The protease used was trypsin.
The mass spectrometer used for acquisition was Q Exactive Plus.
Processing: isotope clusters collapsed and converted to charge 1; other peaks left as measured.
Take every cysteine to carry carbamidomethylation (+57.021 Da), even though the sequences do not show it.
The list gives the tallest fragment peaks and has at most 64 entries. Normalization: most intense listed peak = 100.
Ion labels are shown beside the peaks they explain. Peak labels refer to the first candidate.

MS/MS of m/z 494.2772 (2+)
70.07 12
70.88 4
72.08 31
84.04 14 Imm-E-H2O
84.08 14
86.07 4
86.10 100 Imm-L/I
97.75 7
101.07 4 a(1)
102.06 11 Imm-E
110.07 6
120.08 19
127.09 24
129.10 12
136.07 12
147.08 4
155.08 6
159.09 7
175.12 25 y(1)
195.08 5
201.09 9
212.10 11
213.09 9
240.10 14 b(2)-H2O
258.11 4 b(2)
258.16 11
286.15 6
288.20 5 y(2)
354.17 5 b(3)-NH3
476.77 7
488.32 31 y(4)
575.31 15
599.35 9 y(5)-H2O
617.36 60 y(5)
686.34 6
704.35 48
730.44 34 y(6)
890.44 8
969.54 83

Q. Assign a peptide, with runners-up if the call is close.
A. QEIESLIR - 99%